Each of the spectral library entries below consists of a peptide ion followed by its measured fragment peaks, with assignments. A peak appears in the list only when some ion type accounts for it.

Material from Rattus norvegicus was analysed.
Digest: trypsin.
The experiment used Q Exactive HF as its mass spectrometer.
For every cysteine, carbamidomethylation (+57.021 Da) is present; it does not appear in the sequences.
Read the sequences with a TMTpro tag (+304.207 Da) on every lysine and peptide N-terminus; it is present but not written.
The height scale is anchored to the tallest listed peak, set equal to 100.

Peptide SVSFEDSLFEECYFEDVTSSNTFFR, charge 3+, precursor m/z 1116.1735
120.081 53 Imm-F
136.076 21 Imm-Y
175.119 19 y1+
249.123 10 int(TF)
277.118 34 int(FE)
322.187 16 y2+
392.145 12 int(FED)
392.246 10 b1+
406.161 11 int(FEE)
469.256 13 y3+
491.315 22 b2+
570.303 9 y4+
578.347 29 b3+
684.346 17 y5+
707.404 11 b4-H2O+
725.415 40 b4+
771.378 35 y6+
854.458 46 b5+
858.410 60 y7+
959.458 97 y8+
969.485 56 b6+
1038.506 85 b7-H2O+
1058.526 67 y9+
1141.606 21 a8+
1151.590 69 b8-H2O+
1169.601 100 b8+
1173.553 59 y10+
1284.582 11 y11-H2O+
1302.597 55 y11+
1316.670 57 b9+
1445.713 29 b10+
1449.665 60 y12+
1574.756 22 b11+
1612.728 25 y13+
1772.759 16 y14+
Estimated probability: 0.99

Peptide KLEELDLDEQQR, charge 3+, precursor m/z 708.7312
175.119 8 y1+
431.236 6 y3+
560.278 30 y4+
675.306 4 y5+
737.516 5 b1+
788.389 29 y6+
903.416 7 y7+
979.643 5 b3+
1016.500 9 y8+
1108.686 7 b4+
1145.543 9 y9+
1221.770 4 b5+
1274.586 7 y10+
1336.797 18 b6+
1387.669 13 y11+
1449.880 4 b7+
1564.907 19 b8+
1693.951 7 b9+
2124.179 100 parent+
Estimated probability: 0.99